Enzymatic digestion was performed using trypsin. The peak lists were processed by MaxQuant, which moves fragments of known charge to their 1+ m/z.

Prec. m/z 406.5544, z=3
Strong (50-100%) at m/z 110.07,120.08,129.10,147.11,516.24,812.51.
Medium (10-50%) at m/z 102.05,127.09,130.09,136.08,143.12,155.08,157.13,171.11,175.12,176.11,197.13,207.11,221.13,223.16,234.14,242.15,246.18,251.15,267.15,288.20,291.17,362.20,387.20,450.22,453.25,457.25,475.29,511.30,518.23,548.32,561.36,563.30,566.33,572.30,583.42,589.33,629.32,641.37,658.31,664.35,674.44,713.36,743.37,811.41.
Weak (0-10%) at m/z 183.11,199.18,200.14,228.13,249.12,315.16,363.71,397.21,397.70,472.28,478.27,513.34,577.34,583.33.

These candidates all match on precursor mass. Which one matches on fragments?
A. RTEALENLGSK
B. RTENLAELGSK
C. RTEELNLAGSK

C, peptide RTEELNLAGSK. Matched b and y ions stand at 4 for A, 5 for B and 11 for C.

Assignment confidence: 99%
Fragment assignments: 102.05 imm. E; 129.10 y1-H2O; 130.09 y1-NH3; 147.11 y1; 234.14 y2; 242.15 internal LAG; 291.17 y3; 315.16 b5^2+; 362.20 y4; 387.20 b3; 475.29 y5; 516.24 b4; 572.30 y6-NH3; 589.33 y6; 629.32 b5; 743.37 b6